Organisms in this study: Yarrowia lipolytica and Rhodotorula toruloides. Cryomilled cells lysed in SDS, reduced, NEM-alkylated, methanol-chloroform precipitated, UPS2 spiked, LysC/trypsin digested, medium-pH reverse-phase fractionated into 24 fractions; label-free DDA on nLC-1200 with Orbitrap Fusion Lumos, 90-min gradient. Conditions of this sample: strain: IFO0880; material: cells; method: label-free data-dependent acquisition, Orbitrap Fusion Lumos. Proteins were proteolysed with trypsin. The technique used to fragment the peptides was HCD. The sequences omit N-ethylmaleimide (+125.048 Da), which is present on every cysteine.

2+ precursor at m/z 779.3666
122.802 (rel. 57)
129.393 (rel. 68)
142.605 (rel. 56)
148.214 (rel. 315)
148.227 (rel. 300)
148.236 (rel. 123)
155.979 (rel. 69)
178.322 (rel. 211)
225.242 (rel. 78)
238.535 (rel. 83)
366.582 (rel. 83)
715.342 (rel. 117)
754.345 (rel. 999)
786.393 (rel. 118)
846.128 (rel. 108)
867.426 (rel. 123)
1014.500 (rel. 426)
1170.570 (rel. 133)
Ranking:
1. GASDGGVFIPHSEQ[+0.9840]R (fair)
Observed mass: 1556.719 Da
Ion assignments:
y6 754.345
y7 867.426
y8 1014.500
y10 1170.570
y13^2 715.342